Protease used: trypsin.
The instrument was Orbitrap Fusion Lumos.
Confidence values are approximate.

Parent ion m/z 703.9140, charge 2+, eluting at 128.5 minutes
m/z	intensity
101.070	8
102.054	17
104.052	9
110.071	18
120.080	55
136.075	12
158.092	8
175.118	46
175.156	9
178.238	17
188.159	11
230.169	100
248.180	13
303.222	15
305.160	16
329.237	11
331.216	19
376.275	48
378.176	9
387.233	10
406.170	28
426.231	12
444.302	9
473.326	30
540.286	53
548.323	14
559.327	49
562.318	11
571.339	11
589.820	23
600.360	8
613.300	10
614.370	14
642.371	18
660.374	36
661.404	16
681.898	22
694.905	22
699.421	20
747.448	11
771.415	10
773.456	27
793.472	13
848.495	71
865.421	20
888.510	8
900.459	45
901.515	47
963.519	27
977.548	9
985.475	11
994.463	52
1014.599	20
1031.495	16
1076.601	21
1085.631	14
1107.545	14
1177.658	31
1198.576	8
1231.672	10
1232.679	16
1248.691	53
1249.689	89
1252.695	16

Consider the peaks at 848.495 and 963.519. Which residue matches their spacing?
Spacing 115.024 -> aspartate (D), residue mass 115.027.

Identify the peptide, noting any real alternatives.
1) [TMT6plex]-TLDTIQLAFR (0.99)

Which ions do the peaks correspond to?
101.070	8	imm. Q
102.054	17	unknown
104.052	9	unknown
110.071	18	unknown
120.080	55	imm. F
136.075	12	unknown
158.092	8	y1-NH3
175.118	46	y1
175.156	9	unknown
178.238	17	unknown
188.159	11	unknown
230.169	100	tag ion
248.180	13	unknown
303.222	15	a1
305.160	16	y2-NH3
329.237	11	unknown
331.216	19	b1
376.275	48	unknown
378.176	9	unknown
387.233	10	unknown
406.170	28	unknown
426.231	12	unknown
444.302	9	b2
473.326	30	unknown
540.286	53	unknown
548.323	14	unknown
559.327	49	b3
562.318	11	unknown
571.339	11	unknown
589.820	23	unknown
600.360	8	unknown
613.300	10	unknown
614.370	14	unknown
642.371	18	unknown
660.374	36	b4
661.404	16	unknown
681.898	22	unknown
694.905	22	precursor-H2O^2
699.421	20	unknown
747.448	11	y6
771.415	10	unknown
773.456	27	b5
793.472	13	unknown
848.495	71	y7
865.421	20	unknown
888.510	8	unknown
900.459	45	unknown
901.515	47	b6
963.519	27	y8
977.548	9	unknown
985.475	11	unknown
994.463	52	unknown
1014.599	20	b7
1031.495	16	unknown
1076.601	21	y9
1085.631	14	b8
1107.545	14	unknown
1177.658	31	unknown
1198.576	8	unknown
1231.672	10	unknown
1232.679	16	unknown
1248.691	53	unknown
1249.689	89	unknown
1252.695	16	unknown

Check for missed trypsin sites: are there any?
No.

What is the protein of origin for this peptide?
Lysophosphatidylcholine acyltransferase 1 (LPCAT1, A0ABI7VPJ7), residues 720 to 729.

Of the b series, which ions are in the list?
b1, b2, b3, b4, b5, b6, b7 and b8.

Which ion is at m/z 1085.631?
Ion: b8. m/z: 1085.631. Corresponds to the first 8 residues (TLDTIQLA), charge 1+.